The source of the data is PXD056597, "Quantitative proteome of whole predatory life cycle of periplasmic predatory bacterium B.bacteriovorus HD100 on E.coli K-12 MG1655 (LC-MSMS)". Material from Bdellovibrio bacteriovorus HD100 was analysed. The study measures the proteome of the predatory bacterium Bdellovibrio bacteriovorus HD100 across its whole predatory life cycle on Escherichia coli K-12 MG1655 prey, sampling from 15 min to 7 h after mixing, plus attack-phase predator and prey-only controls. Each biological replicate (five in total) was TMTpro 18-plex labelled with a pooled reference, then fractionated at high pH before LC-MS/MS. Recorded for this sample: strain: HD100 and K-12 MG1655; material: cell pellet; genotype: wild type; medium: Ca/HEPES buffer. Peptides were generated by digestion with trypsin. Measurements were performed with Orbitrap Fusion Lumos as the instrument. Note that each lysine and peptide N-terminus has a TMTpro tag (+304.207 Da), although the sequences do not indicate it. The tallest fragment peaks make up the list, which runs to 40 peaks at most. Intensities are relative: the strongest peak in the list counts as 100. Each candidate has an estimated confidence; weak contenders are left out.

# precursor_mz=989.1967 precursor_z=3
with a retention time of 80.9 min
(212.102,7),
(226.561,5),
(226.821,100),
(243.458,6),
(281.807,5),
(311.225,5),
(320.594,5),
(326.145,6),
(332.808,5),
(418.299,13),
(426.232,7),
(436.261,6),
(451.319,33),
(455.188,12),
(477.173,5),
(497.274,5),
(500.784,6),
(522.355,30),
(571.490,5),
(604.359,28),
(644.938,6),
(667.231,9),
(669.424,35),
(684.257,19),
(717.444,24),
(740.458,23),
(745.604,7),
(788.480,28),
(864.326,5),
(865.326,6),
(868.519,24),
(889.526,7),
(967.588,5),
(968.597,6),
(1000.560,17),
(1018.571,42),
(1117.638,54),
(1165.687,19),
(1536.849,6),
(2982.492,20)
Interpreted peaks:
451.32,y(1)+
522.36,y(2)+
669.42,y(3)+
740.46,y(4)+
868.52,y(5)+
967.59,y(6)+
1165.69,y(8)+
418.30,b(1)+
604.36,b(3)+
717.44,b(4)+
788.48,b(5)+
889.53,b(6)+
1018.57,b(7)+
1117.64,b(8)+
1000.56,b(7)-H2O+
212.10,int. PN
326.15,int. PNN
426.23,int. PTVQ
455.19,int. PNNE
497.27,int. PTVQA
684.26,int. PNNEND
968.60,y(6)+ isotope
Likeliest peptide: IADLATEVPNNENDPTVQAFAK (99%)
Calculated mass: 2964.5690 Da; Matched intensity: 68%; Protein match: Cell wall surface anchor family protein (Bd2734, Q6MJN8); Species: Bdellovibrio bacteriovorus